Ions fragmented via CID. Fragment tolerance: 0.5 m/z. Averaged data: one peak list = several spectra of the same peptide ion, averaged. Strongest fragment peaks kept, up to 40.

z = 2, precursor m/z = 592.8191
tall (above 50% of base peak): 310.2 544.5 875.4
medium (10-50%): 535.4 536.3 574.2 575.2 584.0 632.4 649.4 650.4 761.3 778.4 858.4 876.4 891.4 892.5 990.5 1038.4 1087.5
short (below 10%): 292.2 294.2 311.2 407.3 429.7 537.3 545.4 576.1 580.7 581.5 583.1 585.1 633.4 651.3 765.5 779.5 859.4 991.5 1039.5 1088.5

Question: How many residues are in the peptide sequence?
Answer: Residue count: 10.

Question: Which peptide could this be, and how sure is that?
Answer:
1. PPVIQNPEYK	0.99

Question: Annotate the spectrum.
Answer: 292.2: y2-H2O | 294.2: b3 | 310.2: y2 | 407.3: b4 | 535.4: b5 | 536.3: y4 | 537.3: y4 M+1 | 544.5: y9++ | 584.0: precursor-H2O++ | 632.4: b6-NH3 or y5-H2O | 649.4: b6 | 761.3: y6-NH3 | 778.4: y6 | 779.5: y6 M+1 | 858.4: b8-NH3 | 859.4: b8-NH3 M+1 | 875.4: b8 | 876.4: b8 M+1 | 891.4: y7 | 892.5: y7 M+1 | 990.5: y8 | 991.5: y8 M+1 | 1038.4: b9 | 1039.5: b9 M+1 | 1087.5: y9 | 1088.5: y9 M+1

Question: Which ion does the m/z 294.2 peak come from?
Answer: The peak at m/z 294.2 comes from b3, that is, the first 3 residues (PPV), charge 1+.

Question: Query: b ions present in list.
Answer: b3, b4, b5, b6, b8 and b9.

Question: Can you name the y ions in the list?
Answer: y2, y4, y6, y7, y8 and y9.

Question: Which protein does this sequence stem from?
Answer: Calreticulin (Calr, P18418), residues 263 to 272.